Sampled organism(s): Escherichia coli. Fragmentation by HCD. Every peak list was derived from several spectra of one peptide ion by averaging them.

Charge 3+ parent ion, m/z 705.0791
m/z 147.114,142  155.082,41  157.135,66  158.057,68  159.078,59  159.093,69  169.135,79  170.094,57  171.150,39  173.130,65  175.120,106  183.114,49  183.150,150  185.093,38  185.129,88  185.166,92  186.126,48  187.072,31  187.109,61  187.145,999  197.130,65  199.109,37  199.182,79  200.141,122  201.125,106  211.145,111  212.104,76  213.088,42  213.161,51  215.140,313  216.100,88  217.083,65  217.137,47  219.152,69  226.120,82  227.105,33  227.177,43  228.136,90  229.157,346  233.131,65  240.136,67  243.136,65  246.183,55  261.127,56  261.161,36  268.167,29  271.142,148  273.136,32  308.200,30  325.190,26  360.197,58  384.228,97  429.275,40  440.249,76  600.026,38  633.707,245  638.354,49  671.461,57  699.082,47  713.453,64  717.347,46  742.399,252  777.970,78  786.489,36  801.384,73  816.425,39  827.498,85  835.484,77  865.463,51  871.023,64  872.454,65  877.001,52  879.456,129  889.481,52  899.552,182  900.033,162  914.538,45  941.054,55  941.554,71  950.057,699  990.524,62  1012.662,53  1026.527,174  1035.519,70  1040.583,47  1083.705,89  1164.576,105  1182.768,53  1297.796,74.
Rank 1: TITGSVEKDVAIIDRVIGVK (very strong, 99%)
Monoisotopic mass: 2112.2154 Da; Share of listed intensity explained: 49%; From protein: Isoaspartyl dipeptidase (iadA, P39377)
Explained peaks: 147.114 y1; 157.135 internal-AI-CO; 159.078 internal-TG; 185.129 internal-AI; 185.166 internal-VI-CO; 187.109 internal-SV; 187.145 a2; 197.130 b2-H2O; 199.182 internal-II-CO; 213.161 internal-VI; 215.140 b2; 227.177 internal-II; 229.157 y2-NH3; 246.183 y2; 600.026 y17 3+; 633.707 y18 3+; 671.461 y6; 699.082 parent-H2O 3+; 713.453 y13 2+; 777.970 y14 2+; 786.489 y7; 827.498 y15 2+; 871.023 y16 2+; 941.054 y18-H2O 2+; 941.554 y18-NH3 2+; 950.057 y18 2+; 1012.662 y9; 1083.705 y10; 1182.768 y11; 1297.796 y12